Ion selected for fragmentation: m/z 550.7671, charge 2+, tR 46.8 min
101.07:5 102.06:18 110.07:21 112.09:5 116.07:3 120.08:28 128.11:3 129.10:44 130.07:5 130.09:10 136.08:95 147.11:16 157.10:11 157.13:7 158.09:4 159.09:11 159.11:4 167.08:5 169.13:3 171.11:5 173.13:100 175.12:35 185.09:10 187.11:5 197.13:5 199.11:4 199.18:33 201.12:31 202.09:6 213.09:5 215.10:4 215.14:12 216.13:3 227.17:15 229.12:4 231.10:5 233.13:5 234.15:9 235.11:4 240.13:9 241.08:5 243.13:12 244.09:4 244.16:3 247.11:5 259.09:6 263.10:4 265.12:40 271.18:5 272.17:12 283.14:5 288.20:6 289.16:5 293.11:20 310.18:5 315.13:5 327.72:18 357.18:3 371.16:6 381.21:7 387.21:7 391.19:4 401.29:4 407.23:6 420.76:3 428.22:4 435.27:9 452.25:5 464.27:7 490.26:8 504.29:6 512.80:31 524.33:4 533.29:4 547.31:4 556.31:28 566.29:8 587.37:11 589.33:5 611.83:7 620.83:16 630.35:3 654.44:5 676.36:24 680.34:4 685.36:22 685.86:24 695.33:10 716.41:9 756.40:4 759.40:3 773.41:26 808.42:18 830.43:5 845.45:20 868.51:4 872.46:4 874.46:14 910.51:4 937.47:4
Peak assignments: Imm-Y 136.08, y1-18 129.10, a2 265.12, Imm-F 120.08, b2 293.11, Imm-E 102.06, y7 808.42, y1 147.11, y6 695.33, y1-17 130.09, y2 234.15, y5 566.29, y3 381.21, y4 452.25, internal ENA 315.13, y8 937.47, internal IENA 428.22, internal IEN 357.18, y2-18 216.13
Shortlist:
1) YEIENAFSK, 99%
Chemical formula: C50H73N11O17
Theoretical neutral mass: 1099.5186 Da
Mass error: +1.0 ppm
Matched intensity: 30%
Backbone bonds with an ion: 8 of 8
Residues whose order the peaks leave open: none

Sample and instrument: The sample analysed here came from Drosophila melanogaster. Peptides were produced with trypsin as the protease. Fragmentation by HCD; spectra measured on Q Exactive.